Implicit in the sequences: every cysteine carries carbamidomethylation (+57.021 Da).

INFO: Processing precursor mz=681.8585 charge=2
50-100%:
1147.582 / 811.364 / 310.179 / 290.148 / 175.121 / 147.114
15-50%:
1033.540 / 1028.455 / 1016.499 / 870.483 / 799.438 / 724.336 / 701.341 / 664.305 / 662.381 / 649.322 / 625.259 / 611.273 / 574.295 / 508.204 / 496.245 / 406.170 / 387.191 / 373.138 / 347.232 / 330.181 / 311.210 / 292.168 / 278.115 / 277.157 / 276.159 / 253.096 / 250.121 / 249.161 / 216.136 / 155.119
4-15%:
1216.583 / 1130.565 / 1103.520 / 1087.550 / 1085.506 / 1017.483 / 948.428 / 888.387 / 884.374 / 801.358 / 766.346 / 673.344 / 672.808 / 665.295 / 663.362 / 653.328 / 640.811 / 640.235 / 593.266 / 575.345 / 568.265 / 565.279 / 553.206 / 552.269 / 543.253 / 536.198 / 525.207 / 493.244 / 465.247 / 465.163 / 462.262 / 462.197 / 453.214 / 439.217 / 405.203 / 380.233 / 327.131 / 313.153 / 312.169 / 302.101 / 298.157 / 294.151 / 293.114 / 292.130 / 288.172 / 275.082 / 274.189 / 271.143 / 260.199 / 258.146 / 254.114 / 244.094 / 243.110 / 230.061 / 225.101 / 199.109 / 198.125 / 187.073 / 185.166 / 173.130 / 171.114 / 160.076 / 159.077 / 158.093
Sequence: SKNYAHSLDSIK, 0.99
Precursor error: +6.2 ppm; Intensity explained: 35%; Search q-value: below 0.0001
Peak annotations: 147.114 (y1), 260.199 (y2), 347.232 (y3), 462.262 (y4), 575.345 (y5), 662.381 (y6), 799.438 (y7), 870.483 (y8), 1033.540 (y9), 1147.582 (y10), 574.295 (y10²⁺), 216.136 (b2), 330.181 (b3), 493.244 (b4), 701.341 (b6), 1016.499 (b9), 1103.520 (b10), 552.269 (b10²⁺), 1130.565 (y10-NH3), 198.125 (b2-H2O), 199.109 (b2-NH3), 312.169 (b3-H2O), 313.153 (b3-NH3), 1085.506 (b10-H2O), 543.253 (b10-H2O²⁺), 465.247 (a4), 673.344 (precursor-NH3²⁺), 453.214 (internal HSLD)

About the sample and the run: Organism(s): Bombyx mori. Sample conditions: material: whole animal; time: egg, freshly laid (white); stage: egg. The peptides result from digestion with trypsin. Mass spectrometer: Orbitrap Exploris 480. Fragmentation method: HCD.